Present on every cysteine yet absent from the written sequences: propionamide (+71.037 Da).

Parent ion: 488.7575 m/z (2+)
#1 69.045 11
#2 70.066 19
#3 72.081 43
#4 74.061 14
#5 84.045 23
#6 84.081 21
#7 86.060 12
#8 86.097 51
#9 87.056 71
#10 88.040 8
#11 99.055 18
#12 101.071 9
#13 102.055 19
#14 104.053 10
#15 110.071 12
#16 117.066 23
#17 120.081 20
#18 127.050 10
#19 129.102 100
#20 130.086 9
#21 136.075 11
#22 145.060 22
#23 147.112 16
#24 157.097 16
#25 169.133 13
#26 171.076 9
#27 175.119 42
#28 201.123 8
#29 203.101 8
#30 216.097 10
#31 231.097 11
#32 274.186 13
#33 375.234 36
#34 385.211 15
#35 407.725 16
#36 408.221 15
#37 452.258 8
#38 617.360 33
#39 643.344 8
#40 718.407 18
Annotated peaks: imm(N) = 87.06, imm(L/I) = 86.10, imm(V) = 72.08, y1 = 175.12, y3 = 375.23, y5 = 617.36, imm(E-H2O) = 84.05, a2 = 117.07, b2 = 145.06, imm(E) = 102.06, y6 = 718.41, y7-H2O++ = 407.73, imm(T) = 74.06, y2 = 274.19, b2-H2O = 127.05
What it could be: {"GSNTELTVR": 0.99}
Elemental formula: C39H69N13O16
Theoretical neutral mass: 975.4985 Da
Error: +2.0 ppm
Intensity explained: 52%
Backbone bonds with an ion: 6 of 8
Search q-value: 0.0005
Species: Homo sapiens
Precursor neutral mass: 975.500 Da
Stretches of unproven order: G1-S2, E5-L6

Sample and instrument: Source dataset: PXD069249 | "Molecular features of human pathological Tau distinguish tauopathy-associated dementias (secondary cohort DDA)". The sample comes from Homo sapiens. The sample: material: brain tissue, Brodmann area 39; extract: sarkosyl-insoluble fraction; clinical group: progressive supranuclear palsy. The sample was digested using trypsin. Spectra from Q Exactive HF, fragmentation method HCD.